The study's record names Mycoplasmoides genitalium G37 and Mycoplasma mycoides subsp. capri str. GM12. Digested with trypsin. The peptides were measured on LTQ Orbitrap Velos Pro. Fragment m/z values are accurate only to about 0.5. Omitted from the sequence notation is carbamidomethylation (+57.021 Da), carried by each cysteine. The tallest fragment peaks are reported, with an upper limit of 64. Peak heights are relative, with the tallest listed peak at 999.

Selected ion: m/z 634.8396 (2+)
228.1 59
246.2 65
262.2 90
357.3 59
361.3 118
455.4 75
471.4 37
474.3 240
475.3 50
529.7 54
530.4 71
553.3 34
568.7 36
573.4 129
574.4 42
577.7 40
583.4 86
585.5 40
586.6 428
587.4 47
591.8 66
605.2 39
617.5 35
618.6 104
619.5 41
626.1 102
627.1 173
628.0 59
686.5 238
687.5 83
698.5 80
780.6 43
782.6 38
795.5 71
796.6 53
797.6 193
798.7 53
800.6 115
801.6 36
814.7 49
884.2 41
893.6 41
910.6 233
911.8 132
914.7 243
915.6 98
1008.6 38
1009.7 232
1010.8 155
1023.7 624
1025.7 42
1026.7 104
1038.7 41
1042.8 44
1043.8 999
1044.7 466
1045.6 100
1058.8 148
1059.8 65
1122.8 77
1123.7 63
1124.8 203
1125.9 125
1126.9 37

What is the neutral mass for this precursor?
In daltons, 1267.665, from (m/z − 1.00728) × 2.

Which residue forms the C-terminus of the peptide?
K, that is, lysine.

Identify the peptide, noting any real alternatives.
PIDEKPDLDVK
Reliability: 99%

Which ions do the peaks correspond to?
{"246.2": "y2", "361.3": "y3", "455.4": "b4", "474.3": "y4", "475.3": "y4 13C", "583.4": "b5", "586.6": "y10++", "626.1": "p-H2O++", "686.5": "y6", "687.5": "y6 13C", "795.5": "b7", "797.6": "y7-NH3", "798.7": "y7-NH3 13C", "814.7": "y7", "1023.7": "b9", "1058.8": "y9", "1059.8": "y9 13C", "1122.8": "b10", "1123.7": "b10 13C"}

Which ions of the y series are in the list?
y2, y3, y4, y6, y7, y9 and y10.

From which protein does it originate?
ATP synthase subunit beta (atpD, Q6MS94, Mycoplasma mycoides), residues 107 to 117.

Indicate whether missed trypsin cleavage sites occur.
None present.